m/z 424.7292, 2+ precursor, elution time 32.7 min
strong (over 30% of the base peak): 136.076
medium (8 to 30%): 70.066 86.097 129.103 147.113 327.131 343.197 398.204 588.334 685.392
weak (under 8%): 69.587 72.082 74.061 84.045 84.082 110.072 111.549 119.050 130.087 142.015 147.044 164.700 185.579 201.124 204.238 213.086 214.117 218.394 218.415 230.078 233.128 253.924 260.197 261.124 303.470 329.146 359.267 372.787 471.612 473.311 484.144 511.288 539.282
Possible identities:
* YPDNVLK [firm, 99%]
Precursor mass error: -0.1 ppm
Matched intensity: 79%
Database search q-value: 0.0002
Assigned peaks:
imm P 70.066
imm V 72.082
imm K-NH3 84.082
imm L/I 86.097
y1-H2O 129.103
y1-NH3 130.087
imm Y 136.076
y1 147.113
PD internal 213.086
NV internal 214.117
DN internal 230.078
a2 233.128
y2 260.197
b2 261.124
PDN internal 327.131
DNV internal 329.146
y6++ 343.197
y3 359.267
y4 473.311
PDNVL internal 539.282
y5 588.334
y6 685.392

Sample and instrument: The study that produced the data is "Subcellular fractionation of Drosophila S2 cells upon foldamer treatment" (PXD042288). The material is from Drosophila melanogaster. Sample details: material: cultured cells; medium: Schneider's Drosophila medium; time: 48 h. enzyme=trypsin. The fragmentation method was HCD, and the measurements were made on Q Exactive HF.